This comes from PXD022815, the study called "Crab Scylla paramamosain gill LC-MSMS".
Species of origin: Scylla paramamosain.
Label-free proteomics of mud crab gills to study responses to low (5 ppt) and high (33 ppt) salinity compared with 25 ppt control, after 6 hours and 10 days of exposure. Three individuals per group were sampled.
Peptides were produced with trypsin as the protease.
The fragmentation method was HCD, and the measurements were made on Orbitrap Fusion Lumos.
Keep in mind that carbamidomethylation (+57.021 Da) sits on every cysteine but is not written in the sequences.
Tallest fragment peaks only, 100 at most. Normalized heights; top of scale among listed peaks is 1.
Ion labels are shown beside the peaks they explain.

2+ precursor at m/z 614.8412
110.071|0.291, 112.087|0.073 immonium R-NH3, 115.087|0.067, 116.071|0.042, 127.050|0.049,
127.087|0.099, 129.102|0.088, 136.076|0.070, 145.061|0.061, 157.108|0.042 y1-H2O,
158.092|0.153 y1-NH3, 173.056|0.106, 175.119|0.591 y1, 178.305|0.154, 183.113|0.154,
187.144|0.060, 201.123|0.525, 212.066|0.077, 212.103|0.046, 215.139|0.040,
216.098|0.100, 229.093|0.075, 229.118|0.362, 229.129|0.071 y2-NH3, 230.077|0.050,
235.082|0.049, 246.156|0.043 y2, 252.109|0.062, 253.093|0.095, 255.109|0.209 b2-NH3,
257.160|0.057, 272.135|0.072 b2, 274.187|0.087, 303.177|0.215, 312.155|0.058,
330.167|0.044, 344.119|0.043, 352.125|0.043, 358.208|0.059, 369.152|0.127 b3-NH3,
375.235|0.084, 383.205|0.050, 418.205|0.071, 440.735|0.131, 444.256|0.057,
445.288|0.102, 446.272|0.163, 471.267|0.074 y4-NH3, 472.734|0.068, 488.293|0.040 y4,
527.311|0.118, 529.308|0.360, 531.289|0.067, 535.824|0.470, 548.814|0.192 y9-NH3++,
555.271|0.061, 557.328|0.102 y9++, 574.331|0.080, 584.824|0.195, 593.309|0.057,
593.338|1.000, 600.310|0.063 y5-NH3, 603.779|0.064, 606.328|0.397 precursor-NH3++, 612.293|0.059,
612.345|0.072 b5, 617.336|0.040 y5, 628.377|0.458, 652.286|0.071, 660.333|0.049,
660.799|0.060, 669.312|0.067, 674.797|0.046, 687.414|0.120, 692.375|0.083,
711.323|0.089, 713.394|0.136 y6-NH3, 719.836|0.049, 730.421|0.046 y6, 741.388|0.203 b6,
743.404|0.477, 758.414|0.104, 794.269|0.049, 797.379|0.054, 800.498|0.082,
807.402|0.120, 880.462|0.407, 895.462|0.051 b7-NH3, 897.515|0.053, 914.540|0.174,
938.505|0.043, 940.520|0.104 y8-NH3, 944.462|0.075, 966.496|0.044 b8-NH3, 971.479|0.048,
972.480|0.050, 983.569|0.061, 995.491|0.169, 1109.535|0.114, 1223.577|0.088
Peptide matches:
- DRNLLEK[Carbamyl]AAR	high
Monoisotopic mass: 1227.6684 Da; Matched intensity: 23%; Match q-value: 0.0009; Source protein: Cryptocyanin (O3P69_003807, A0AAW0UFM7)